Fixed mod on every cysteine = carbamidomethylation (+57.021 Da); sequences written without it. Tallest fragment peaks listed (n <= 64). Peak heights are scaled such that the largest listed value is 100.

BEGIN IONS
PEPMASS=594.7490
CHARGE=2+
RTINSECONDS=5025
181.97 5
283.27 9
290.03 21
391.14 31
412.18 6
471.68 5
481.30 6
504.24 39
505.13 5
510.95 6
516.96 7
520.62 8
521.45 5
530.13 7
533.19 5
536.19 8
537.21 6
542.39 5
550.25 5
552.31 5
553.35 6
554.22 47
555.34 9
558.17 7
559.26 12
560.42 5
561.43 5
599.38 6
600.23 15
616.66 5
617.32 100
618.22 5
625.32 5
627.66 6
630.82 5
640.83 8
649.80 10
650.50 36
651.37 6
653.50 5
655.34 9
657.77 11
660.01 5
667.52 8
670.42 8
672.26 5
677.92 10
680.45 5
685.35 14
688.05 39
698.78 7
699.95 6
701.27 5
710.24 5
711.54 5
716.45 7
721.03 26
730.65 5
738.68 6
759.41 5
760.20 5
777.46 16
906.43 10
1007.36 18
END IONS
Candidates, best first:
- DM(ox)QLICETY - 0.99
Formula: C49H77N11O19S2 | Error: -0.3 ppm | Share of listed intensity explained: 38% | Bond coverage: 6 of 8 | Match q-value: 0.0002 | From protein: 6-phosphogluconate dehydrogenase, decarboxylating (SPBC660.16, P78812) | Protein positions: 197-205 | Neutral mass: 1187.483 Da | Stretches of unproven order: D1-Q3
Peak assignments: y2 = 283.27 | y3 = 412.18 | y5 = 685.35 | b3 = 391.14 | b4 = 504.24 | b5 = 617.32 | b6 = 777.46 | b7 = 906.43 | b8 = 1007.36 | b5-18 = 599.38 | b5-17 = 600.23 | b6-18 = 759.41 | b4 isotope = 505.13 | b5 isotope = 618.22

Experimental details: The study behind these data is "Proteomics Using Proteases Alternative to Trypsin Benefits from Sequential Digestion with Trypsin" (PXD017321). In terms of species, the sample is from Schizosaccharomyces pombe OY26. Sample conditions: strain: oy26; material: whole cell lysate; extract: in-gel digest with AspN. Protein digestion was performed with Asp-N. Measured on LTQ Orbitrap Elite (CID). Fragments were measured at unit resolution, so match them within 0.5 m/z.